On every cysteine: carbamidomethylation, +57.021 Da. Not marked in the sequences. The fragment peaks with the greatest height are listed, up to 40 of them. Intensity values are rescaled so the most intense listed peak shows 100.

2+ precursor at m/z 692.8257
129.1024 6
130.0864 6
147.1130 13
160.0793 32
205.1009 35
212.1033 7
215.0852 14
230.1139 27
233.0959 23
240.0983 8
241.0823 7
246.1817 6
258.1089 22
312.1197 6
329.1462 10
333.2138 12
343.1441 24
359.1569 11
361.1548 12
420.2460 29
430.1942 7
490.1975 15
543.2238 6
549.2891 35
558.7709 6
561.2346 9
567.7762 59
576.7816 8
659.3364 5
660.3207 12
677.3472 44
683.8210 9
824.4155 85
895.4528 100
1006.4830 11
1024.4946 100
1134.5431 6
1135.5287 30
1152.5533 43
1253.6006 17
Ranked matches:
1. MTQEAFQESSVK | 0.99
PTMs: none
From protein: Protein unc-84-like B (Sun2, G3I2J5)
Protein positions: 411-422
Observed mass: 1383.637 Da
Order not fixed by the main ion series: none
Annotated peaks: 129.10 [y1-H2O]; 130.09 [y1-NH3]; 147.11 [y1]; 205.10 [a2]; 212.10 [internal-TQ-H2O]; 215.09 [b2-H2O]; 230.11 [internal-TQ]; 233.10 [b2]; 240.10 [internal-QE-H2O]; 246.18 [y2]; 258.11 [internal-QE]; 329.15 [internal-QEA]; 333.21 [y3]; 343.14 [b3-H2O]; 359.16 [internal-TQE]; 361.15 [b3]; 420.25 [y4]; 430.19 [internal-TQEA]; 490.20 [b4]; 543.22 [b5-H2O]; 549.29 [y5]; 561.23 [b5]; 567.78 [y10-H2O^2]; 576.78 [y10^2]; 659.34 [y6-H2O]; 660.32 [y6-NH3]; 677.35 [y6]; 683.82 [p-H2O^2]; 824.42 [y7]; 895.45 [y8]; 1006.48 [y9-H2O]; 1024.49 [y9]; 1134.54 [y10-H2O]; 1135.53 [y10-NH3]; 1152.55 [y10]; 1253.60 [y11]

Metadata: The sample was sourced from Cricetulus griseus. Sample details: strain: CHO-K1GS (non-antibody producing); material: cell pellet; medium: CD FortiCHO with 4 mM L-glutamine; treatment: cycloheximide before harvest; dose: 100 µg/ml for 5 min; time: 96 h (exponential phase). Digested with trypsin. Note that the data were acquired on Orbitrap Eclipse with HCD fragmentation.